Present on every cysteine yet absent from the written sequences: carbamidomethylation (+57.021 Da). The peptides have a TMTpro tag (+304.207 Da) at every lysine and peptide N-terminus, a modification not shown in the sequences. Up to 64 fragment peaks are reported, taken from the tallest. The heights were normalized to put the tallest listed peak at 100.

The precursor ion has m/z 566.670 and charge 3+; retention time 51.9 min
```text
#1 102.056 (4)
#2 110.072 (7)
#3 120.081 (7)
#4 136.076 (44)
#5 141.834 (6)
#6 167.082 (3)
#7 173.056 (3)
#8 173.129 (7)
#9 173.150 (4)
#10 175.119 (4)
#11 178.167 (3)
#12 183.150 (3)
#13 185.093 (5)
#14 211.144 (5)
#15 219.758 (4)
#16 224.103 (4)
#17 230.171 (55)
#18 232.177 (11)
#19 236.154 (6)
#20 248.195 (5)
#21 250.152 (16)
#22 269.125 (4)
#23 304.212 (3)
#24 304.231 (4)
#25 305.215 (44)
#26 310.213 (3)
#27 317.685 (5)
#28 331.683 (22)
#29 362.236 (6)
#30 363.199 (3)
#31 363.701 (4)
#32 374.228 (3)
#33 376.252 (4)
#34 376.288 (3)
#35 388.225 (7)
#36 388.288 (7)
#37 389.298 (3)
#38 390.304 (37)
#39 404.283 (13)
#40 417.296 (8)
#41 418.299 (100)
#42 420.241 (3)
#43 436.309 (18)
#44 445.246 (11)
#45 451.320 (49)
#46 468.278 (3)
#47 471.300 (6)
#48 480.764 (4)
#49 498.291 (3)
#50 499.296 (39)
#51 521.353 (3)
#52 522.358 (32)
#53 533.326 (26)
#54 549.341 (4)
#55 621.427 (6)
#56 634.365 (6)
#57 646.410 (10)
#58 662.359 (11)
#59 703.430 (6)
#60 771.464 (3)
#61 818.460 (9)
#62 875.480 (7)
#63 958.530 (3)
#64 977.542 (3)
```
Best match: VELGDGTTVAK
How sure: confident, 99%
Modified residues: only the fixed ones
Chemical formula: C62[13C]14H130N14[15N]4O24
Share of listed intensity explained: 28%
Bond coverage: 9 of 10
Neutral mass: 1696.988 Da
Annotation:
```text
#1 102.056 (4) <imm(E)>
#2 110.072 (7) <n/a>
#3 120.081 (7) <n/a>
#4 136.076 (44) <n/a>
#5 141.834 (6) <n/a>
#6 167.082 (3) <n/a>
#7 173.056 (3) <n/a>
#8 173.129 (7) <n/a>
#9 173.150 (4) <n/a>
#10 175.119 (4) <n/a>
#11 178.167 (3) <n/a>
#12 183.150 (3) <n/a>
#13 185.093 (5) <n/a>
#14 211.144 (5) <n/a>
#15 219.758 (4) <n/a>
#16 224.103 (4) <n/a>
#17 230.171 (55) <n/a>
#18 232.177 (11) <n/a>
#19 236.154 (6) <n/a>
#20 248.195 (5) <n/a>
#21 250.152 (16) <n/a>
#22 269.125 (4) <n/a>
#23 304.212 (3) <n/a>
#24 304.231 (4) <n/a>
#25 305.215 (44) <tag ion>
#26 310.213 (3) <n/a>
#27 317.685 (5) <n/a>
#28 331.683 (22) <n/a>
#29 362.236 (6) <n/a>
#30 363.199 (3) <n/a>
#31 363.701 (4) <n/a>
#32 374.228 (3) <n/a>
#33 376.252 (4) <n/a>
#34 376.288 (3) <a1>
#35 388.225 (7) <n/a>
#36 388.288 (7) <n/a>
#37 389.298 (3) <n/a>
#38 390.304 (37) <n/a>
#39 404.283 (13) <b1>
#40 417.296 (8) <n/a>
#41 418.299 (100) <n/a>
#42 420.241 (3) <n/a>
#43 436.309 (18) <n/a>
#44 445.246 (11) <n/a>
#45 451.320 (49) <y1>
#46 468.278 (3) <n/a>
#47 471.300 (6) <n/a>
#48 480.764 (4) <n/a>
#49 498.291 (3) <y7(2+)>
#50 499.296 (39) <n/a>
#51 521.353 (3) <n/a>
#52 522.358 (32) <y2>
#53 533.326 (26) <b2>
#54 549.341 (4) <n/a>
#55 621.427 (6) <y3>
#56 634.365 (6) <n/a>
#57 646.410 (10) <b3>
#58 662.359 (11) <n/a>
#59 703.430 (6) <b4>
#60 771.464 (3) <n/a>
#61 818.460 (9) <b5>
#62 875.480 (7) <b6>
#63 958.530 (3) <n/a>
#64 977.542 (3) <n/a>
```

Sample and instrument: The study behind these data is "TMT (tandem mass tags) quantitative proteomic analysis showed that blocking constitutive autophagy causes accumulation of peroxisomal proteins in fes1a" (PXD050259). Material from Arabidopsis thaliana was analysed. Conditions of this sample: material: seedlings; medium: MS solid medium. Digestion: trypsin. Fragmentation: HCD; instrument: Q Exactive HF.